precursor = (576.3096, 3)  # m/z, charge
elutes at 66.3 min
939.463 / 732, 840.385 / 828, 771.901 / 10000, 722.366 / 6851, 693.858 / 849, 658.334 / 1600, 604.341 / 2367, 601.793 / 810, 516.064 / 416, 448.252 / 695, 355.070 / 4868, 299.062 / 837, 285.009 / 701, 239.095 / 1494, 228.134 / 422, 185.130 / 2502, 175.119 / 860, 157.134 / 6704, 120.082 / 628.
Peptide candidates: {"AIVGALGSLGFDGVSSVR plus a sodium ion in place of a proton (+21.982 Da), site not determined": "40%", "another sequence or form": "60%"}
Peak annotations: 175.119 y1, 448.252 y4, 604.341 y6, 601.793 y12^2, 658.334 y13^2, 693.858 y14^2, 722.366 y15^2, 771.901 y16^2, 185.130 b2, 157.134 a2, 228.134 internal VGA, 120.082 imm. F

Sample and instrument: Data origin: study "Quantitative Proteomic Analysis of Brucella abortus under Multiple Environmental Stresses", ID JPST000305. The sample was obtained from Brucella abortus. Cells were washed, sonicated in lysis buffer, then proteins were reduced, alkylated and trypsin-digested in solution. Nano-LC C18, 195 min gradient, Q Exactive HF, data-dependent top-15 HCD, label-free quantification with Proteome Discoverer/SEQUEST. Recorded for this sample: strain: 104-M; material: cells. The peptides result from digestion with trypsin.